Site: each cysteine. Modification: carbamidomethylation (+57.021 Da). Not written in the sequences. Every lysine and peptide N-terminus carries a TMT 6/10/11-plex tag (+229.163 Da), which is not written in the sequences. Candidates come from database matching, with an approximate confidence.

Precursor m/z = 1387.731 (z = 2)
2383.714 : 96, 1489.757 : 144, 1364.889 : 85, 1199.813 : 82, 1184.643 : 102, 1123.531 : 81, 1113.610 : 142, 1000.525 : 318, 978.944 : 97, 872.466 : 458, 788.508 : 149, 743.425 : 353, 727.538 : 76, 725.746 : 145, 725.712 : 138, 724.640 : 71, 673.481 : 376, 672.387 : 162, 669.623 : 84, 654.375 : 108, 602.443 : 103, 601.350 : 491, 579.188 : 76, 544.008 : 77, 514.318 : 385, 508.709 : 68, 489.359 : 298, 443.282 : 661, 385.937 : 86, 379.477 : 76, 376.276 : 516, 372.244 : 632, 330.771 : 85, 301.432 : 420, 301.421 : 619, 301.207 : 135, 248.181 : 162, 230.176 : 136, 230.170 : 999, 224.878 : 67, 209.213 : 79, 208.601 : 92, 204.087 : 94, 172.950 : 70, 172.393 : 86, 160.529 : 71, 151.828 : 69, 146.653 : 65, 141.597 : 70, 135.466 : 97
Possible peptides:
1) AAAASAAEAGIATPGTEDSDDALLK, 0.99
Elemental formula: C112[13C]8H198N28[15N]2O44
Theoretical neutral mass: 2773.4387 Da
Intensity explained: 64%
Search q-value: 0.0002
From protein: 26S proteasome non-ATPase regulatory subunit 4 (Psmd4, O35226)
Residues: 238-262
Species: Mus musculus
Assigned peaks:
whole tag: 230.170
b1: 301.207
b2: 372.244
y1: 376.276
b3: 443.282
y2: 489.359
b4: 514.318
b5: 601.350
y3: 602.443
b6-H2O: 654.375
b6: 672.387
y4: 673.481
b7: 743.425
y5: 788.508
b8: 872.466
b10: 1000.525
b11: 1113.610
b12: 1184.643
y12: 1489.757

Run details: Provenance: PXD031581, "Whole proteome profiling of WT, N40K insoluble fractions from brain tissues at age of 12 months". The sample was obtained from Mus musculus. Sample conditions: run type: fraction series; material: hippocampus; time: 12 months of age; extract: RIPA-insoluble fraction (8 M urea, 2% SDS); tmt mix: wild type and N40K transgenic; fraction: 28. Protein cleavage by trypsin. Data were collected with HCD fragmentation on Q Exactive HF.